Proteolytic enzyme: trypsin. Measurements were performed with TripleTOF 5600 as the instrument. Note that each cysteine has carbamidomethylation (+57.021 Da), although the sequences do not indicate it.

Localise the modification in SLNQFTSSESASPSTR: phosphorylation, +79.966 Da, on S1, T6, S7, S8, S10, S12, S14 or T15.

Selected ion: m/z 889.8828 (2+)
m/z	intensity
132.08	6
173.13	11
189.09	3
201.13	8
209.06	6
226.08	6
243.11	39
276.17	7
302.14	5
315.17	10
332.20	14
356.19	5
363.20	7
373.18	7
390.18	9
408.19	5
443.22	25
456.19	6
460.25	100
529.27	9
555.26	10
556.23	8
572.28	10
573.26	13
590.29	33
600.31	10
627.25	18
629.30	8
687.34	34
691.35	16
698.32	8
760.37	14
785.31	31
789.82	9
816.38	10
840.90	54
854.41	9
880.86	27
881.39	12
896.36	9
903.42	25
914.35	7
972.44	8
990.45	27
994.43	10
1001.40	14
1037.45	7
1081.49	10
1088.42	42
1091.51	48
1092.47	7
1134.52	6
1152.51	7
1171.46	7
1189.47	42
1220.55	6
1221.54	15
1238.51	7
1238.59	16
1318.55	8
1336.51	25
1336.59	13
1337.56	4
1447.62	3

Fits S12, not S10: y5 at 627.25, b10 at 1081.49 and b11 at 1152.51. The assignment to S12 agrees with y3 at 363.20 and y4 at 460.25, while the assignment to S14 does not. The fragment evidence, y2 at 276.17, y3 at 363.20 and y4 at 460.25, agrees with S12 but not with T15. So it is S12: SLNQFTSSESAS[+79.9663]PSTR.

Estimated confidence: 99%
Ion assignments:
mz,ion
276.17,y2
363.20,y3
460.25,y4
627.25,y5
785.31,y7
914.35,y8
1001.40,y9
1088.42,y10
1189.47,y11
789.82,y14 2+
201.13,b2
315.17,b3
443.22,b4
590.29,b5
994.43,b9
1081.49,b10
1152.51,b11
529.27,y5-H3PO4
600.31,y6-H3PO4
687.34,y7-H3PO4
816.38,y8-H3PO4
896.36,y8-H2O
903.42,y9-H3PO4
990.45,y10-H3PO4
1091.51,y11-H3PO4
1171.46,y11-H2O
1318.55,y12-H2O
572.28,b5-H2O
760.37,b7-H2O
1134.52,b11-H2O
1221.54,b12-H3PO4
173.13,a2
840.90,prec-H3PO4 2+
880.86,prec-H2O 2+
881.39,prec-NH3 2+
189.09,internal TS
243.11,internal NQ